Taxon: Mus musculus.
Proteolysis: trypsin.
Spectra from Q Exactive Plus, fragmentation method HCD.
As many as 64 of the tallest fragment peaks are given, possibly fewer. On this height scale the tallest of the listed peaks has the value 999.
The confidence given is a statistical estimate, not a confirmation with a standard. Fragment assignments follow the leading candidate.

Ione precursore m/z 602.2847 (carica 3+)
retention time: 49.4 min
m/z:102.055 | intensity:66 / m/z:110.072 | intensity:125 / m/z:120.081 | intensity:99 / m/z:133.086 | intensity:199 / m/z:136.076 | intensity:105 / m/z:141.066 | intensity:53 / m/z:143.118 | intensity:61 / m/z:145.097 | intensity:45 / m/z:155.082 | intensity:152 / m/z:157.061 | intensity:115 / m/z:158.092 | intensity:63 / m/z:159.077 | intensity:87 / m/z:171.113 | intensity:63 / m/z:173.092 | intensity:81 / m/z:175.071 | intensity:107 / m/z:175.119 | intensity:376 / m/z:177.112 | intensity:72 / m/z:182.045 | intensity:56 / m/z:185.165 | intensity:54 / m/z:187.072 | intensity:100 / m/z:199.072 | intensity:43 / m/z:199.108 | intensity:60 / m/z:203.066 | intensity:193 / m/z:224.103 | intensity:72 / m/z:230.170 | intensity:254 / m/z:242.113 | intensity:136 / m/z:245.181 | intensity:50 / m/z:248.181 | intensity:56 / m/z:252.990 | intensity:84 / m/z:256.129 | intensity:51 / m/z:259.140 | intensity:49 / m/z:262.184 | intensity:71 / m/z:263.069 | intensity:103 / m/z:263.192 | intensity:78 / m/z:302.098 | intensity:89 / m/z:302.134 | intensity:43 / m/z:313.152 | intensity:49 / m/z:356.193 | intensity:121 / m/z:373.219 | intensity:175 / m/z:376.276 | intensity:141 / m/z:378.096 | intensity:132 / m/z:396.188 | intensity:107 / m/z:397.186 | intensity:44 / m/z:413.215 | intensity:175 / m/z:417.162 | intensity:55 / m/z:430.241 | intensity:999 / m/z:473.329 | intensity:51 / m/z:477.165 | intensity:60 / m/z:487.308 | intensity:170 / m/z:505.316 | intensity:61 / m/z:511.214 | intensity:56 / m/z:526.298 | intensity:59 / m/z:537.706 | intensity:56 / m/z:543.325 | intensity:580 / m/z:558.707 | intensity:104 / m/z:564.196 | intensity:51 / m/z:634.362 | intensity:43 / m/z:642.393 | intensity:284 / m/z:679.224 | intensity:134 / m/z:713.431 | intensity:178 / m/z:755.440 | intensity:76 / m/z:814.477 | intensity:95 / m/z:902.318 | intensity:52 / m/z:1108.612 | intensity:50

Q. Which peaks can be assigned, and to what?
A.
mz,ion
175.119,y1+ +R
373.219,y3+ +PT
430.241,y4+ +G
543.325,y5+ +L
642.393,y6+ +V
713.431,y7+ +A
814.477,y8+ +T
203.066,b2+ +SD
302.134,b3+ +V
417.162,b4+ +D
564.196,b5+ +M[+15.9949]
679.224,b6+ +D
158.092,y1-NH3+
259.140,y2-NH3+
356.193,y3-NH3+
413.215,y4-NH3+
526.298,y5-NH3+
1108.612,y12-H2O+
902.318,b9-H2O+
175.071,a2+
141.066,internal-SA-H2O
143.118,internal-AV-CO
145.097,internal-AT-CO
155.082,internal-PG
159.077,internal-SA
171.113,internal-AV
173.092,internal-AT
199.108,internal-PT
224.103,internal-PGS-H2O
242.113,internal-PGS
256.129,internal-GPT
263.069,internal-DM[+15.9949]
313.152,internal-PGSA
378.096,internal-DM[+15.9949]D
477.165,internal-DVDM[+15.9949]

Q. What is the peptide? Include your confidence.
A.
  SDVDM[+15.9949]DPGSATAVLGPTR (prob. 99%)

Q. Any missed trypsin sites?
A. No site was missed.

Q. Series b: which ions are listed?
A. b2, b3, b4, b5 and b6.

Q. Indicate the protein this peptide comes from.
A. Isoform 5 of Rho guanine nucleotide exchange factor 1 (Arhgef1, Q61210-5), residues 412 to 429; the same sequence is also encoded elsewhere (other genes: 1).

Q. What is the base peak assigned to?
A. m/z 430.241 represents y4+, namely the last 4 residues (GPTR), charge 1+.